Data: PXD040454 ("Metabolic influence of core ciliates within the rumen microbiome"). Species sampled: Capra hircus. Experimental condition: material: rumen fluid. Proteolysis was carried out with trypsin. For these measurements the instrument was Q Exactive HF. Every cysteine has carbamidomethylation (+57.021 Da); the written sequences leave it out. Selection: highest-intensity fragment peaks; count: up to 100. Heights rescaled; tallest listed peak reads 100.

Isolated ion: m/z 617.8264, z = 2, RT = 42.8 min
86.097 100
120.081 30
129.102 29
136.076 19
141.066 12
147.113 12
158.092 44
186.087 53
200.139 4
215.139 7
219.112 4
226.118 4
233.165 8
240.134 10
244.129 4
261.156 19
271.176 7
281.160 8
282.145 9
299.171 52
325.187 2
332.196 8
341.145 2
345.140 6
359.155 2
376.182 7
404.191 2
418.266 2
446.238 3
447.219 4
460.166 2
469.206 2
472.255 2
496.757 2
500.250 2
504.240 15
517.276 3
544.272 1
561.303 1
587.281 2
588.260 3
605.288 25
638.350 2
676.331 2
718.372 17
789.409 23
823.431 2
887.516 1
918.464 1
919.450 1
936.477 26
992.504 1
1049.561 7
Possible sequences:
1. NALFAITGADNK [very high]
Modifications: none; Explained intensity: 86%; Bonds covered: 10 of 11; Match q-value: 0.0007; Observed mass: 1233.638 Da; Residues whose order the peaks leave open: N1-A2
Fragment annotation:
147.11  y1
261.16  y2
376.18  y3
447.22  y4
504.24  y5
605.29  y6
718.37  y7
789.41  y8
936.48  y9
1049.56  y10
186.09  b2
299.17  b3
446.24  b4
517.28  b5
129.10  y1-H2O
244.13  y2-NH3
359.16  y3-NH3
587.28  y6-H2O
588.26  y6-NH3
918.46  y9-H2O
919.45  y9-NH3
281.16  b3-H2O
282.15  b3-NH3
500.25  b5-NH3
158.09  a2
271.18  a3
215.14  internal IT
219.11  internal FA
332.20  internal ALF
345.14  internal TGAD
86.10  immonium L/I
120.08  immonium F